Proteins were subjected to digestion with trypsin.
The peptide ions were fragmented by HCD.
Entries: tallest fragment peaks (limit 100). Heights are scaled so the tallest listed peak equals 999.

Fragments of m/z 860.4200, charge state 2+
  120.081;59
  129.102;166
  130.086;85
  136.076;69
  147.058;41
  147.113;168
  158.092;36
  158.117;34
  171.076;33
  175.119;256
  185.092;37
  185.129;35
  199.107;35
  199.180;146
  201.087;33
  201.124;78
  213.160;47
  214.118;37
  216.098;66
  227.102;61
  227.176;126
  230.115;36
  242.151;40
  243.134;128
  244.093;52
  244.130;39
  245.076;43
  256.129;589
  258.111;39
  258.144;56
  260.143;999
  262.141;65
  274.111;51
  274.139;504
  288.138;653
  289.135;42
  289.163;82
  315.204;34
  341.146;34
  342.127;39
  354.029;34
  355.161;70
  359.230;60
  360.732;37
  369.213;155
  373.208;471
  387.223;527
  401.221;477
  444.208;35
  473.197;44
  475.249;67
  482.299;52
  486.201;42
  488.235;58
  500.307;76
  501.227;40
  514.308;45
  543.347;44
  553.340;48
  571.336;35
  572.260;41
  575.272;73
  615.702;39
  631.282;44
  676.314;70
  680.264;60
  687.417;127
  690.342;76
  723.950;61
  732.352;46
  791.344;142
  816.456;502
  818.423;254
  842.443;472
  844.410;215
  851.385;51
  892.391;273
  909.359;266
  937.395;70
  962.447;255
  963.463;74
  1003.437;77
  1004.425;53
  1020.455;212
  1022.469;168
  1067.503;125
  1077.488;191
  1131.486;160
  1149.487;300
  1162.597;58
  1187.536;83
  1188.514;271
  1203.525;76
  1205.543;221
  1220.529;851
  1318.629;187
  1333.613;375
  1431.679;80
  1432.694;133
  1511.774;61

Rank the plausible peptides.
* SSVLIAQ[Deamidated]QTDTSDPEK (confidence 98%)

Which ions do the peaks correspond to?
129.102 → y1-H2O
130.086 → y1-NH3
147.113 → y1
256.129 → b3-H2O
258.144 → y2-H2O
274.139 → b3
342.127 → int DPE
359.230 → a4
369.213 → b4-H2O
373.208 → y3
387.223 → b4
482.299 → b5-H2O
488.235 → y4
500.307 → b5
553.340 → b6-H2O
575.272 → y5
676.314 → y6
791.344 → y7
892.391 → y8
1020.455 → y9
1131.486 → y10-H2O
1149.487 → y10
1220.529 → y11
1333.613 → y12